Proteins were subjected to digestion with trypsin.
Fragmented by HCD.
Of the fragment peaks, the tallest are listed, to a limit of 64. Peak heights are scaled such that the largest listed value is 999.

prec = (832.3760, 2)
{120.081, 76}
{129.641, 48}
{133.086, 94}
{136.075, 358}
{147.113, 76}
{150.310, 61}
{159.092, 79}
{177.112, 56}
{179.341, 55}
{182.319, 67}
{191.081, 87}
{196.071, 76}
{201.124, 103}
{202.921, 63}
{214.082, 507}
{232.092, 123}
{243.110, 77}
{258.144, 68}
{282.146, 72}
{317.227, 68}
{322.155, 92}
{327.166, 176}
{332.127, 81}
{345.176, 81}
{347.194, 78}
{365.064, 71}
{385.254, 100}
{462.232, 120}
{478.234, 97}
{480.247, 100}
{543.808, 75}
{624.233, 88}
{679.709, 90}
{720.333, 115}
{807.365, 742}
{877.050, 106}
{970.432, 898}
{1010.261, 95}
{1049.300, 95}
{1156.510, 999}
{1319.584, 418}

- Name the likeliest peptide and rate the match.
  GSSLYWYSNQMAEK (99%)

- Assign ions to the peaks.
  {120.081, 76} n/a
{129.641, 48} n/a
{133.086, 94} n/a
{136.075, 358} Imm-Y
{147.113, 76} y1
{150.310, 61} n/a
{159.092, 79} Imm-W
{177.112, 56} n/a
{179.341, 55} n/a
{182.319, 67} n/a
{191.081, 87} n/a
{196.071, 76} n/a
{201.124, 103} int. SL
{202.921, 63} n/a
{214.082, 507} b3-H2O
{232.092, 123} b3
{243.110, 77} int. NQ
{258.144, 68} y2-H2O
{282.146, 72} n/a
{317.227, 68} n/a
{322.155, 92} n/a
{327.166, 176} b4-H2O
{332.127, 81} int. MAE
{345.176, 81} b4
{347.194, 78} y3
{365.064, 71} n/a
{385.254, 100} n/a
{462.232, 120} n/a
{478.234, 97} y4
{480.247, 100} n/a
{543.808, 75} n/a
{624.233, 88} n/a
{679.709, 90} n/a
{720.333, 115} y6
{807.365, 742} y7
{877.050, 106} n/a
{970.432, 898} y8
{1010.261, 95} n/a
{1049.300, 95} n/a
{1156.510, 999} y9
{1319.584, 418} y10

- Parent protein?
  Interactor protein for cytohesin exchange factors 1 (IPCEF1, Q8WWN9), residues 71 to 84; the same sequence is also encoded elsewhere (other genes: 1).

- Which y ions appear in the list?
  y1, y3, y4, y6, y7, y8, y9 and y10.